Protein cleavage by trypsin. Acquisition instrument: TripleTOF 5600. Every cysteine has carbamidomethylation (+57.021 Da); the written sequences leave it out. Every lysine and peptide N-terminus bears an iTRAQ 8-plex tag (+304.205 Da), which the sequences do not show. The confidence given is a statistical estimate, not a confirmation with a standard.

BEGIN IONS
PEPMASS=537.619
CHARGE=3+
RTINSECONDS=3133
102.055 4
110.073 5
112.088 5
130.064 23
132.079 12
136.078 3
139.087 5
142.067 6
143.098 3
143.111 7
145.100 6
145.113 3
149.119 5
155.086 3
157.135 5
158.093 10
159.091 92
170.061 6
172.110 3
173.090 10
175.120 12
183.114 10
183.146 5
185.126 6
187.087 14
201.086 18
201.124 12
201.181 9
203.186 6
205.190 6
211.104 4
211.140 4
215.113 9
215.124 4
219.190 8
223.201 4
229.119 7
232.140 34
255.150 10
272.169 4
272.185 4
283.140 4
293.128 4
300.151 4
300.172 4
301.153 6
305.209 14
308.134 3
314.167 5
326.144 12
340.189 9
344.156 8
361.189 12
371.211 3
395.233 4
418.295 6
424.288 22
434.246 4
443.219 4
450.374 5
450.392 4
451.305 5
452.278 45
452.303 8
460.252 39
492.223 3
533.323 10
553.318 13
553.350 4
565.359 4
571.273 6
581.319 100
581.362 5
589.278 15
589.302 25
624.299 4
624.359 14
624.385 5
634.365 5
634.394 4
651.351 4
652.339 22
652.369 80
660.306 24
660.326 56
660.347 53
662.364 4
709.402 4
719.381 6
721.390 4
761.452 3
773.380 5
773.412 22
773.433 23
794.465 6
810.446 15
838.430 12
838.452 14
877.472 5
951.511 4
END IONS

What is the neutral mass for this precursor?
Result 1609.835 Da; calc: (m/z − 1.00728) × 3.

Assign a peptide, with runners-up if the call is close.
FEAWLAEVEGR
Estimated probability: 99%

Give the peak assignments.
175.120 y1, 232.140 y2, 361.189 y3, 460.252 y4, 589.302 y5, 660.326 y6, 773.412 y7, 452.278 b1, 581.319 b2, 652.369 b3, 838.430 b4, 951.511 b5, 158.093 y1-NH3, 215.113 y2-NH3, 344.156 y3-NH3, 443.219 y4-NH3, 571.273 y5-H2O, 424.288 a1, 553.318 a2, 624.359 a3, 810.446 a4, 157.135 internal LA-CO, 173.090 internal EA-CO, 185.126 internal LA, 201.086 internal EA, 201.124 internal EV-CO, 229.119 internal EV, 300.172 internal WL, 102.055 imm. E, 112.088 imm. R-NH3, 159.091 imm. W, 305.209 intact tag

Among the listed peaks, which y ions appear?
y1, y2, y3, y4, y5, y6 and y7.